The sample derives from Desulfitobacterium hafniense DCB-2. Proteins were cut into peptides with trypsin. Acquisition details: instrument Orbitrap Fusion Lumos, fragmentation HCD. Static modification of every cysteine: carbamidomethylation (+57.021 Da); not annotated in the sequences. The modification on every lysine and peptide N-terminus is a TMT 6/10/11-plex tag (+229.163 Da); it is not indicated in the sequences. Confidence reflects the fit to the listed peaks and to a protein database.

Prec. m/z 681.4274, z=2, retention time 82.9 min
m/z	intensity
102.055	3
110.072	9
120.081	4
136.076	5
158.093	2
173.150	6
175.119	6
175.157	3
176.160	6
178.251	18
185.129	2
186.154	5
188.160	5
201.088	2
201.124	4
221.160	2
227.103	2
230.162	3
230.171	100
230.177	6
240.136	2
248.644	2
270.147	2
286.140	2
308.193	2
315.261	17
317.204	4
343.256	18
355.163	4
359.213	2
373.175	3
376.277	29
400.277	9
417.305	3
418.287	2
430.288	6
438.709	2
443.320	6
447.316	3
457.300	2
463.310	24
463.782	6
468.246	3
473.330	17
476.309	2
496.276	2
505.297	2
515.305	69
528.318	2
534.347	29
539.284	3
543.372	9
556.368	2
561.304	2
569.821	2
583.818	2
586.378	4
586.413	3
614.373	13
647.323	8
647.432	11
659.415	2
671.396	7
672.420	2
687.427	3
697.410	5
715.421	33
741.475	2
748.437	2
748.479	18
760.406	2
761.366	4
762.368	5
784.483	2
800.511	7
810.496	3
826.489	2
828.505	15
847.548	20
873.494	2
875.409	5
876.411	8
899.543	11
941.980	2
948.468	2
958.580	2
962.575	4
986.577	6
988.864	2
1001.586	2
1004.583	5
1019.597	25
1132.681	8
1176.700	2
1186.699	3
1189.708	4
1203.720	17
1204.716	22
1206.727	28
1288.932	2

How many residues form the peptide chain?
9 amino acid residues.

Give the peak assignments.
y(1) at 376.277, y(2) at 463.310, y(3) at 534.347, y(4) at 647.432, y(5) at 748.479, y(6) at 847.548, y(7) at 962.575, y(8) at 1019.597, b(1) at 343.256, b(2) at 400.277, b(3) at 515.305, b(4) at 614.373, b(5) at 715.421, b(6) at 828.505, b(7) at 899.543, b(8) at 986.577, y(8)-H2O at 1001.586, b(5)-H2O at 697.410, b(6)-H2O at 810.496, a(1) at 315.261, a(4) at 586.378, a(5) at 687.427, a(6) at 800.511, a(8) at 958.580, p-H2O^2 at 672.420, int. IA at 185.129, int. VT at 201.124, int. GDVT at 373.175, whole tag at 230.171

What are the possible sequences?
IGDVTIASK (prob. 99%)

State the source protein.
CRISPR-associated protein TM1801 (Dhaf_2185, B8FSK8), residues 258 to 266.

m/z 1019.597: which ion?
It is y(8) at m/z 1019.597: the last 8 residues (GDVTIASK), charge 1+.

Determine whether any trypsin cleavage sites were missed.
None.